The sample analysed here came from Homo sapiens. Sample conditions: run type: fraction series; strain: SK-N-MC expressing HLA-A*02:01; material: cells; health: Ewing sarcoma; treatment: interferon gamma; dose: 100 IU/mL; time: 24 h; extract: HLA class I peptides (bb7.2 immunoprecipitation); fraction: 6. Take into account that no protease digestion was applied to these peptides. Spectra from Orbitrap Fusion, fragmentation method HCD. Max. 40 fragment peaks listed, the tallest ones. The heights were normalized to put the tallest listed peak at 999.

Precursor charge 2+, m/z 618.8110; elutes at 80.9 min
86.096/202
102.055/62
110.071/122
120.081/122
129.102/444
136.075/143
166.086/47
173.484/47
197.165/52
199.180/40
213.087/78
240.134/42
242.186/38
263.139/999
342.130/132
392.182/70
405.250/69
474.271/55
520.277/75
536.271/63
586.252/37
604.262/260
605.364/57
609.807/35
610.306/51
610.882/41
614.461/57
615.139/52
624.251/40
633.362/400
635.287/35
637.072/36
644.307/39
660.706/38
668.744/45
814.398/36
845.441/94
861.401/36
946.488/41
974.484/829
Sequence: KLYDLPDEPF [0.99]
Elemental formula: C59H85N11O18 | Calculated monoisotopic mass: 1235.6074 Da | Backbone bonds with an ion: 7 of 9 | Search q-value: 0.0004 | Source protein: Ankyrin repeat domain-containing protein 27 (ANKRD27, Q96NW4) | Organism: Homo sapiens | Precursor neutral mass: 1235.607 Da
Matched peaks:
86.096	imm(L/I)
102.055	imm(E)
120.081	imm(F)
136.075	imm(Y)
166.086	y1
213.087	internal PD
242.186	b2
263.139	y2
342.130	internal PDE
392.182	y3
405.250	b3
520.277	b4
536.271	b9(2+)
586.252	y5-H2O
604.262	y5
605.364	a5
609.807	parent-H2O(2+)
610.306	parent-H2O(2+)+i
633.362	b5
845.441	b7
946.488	a8
974.484	b8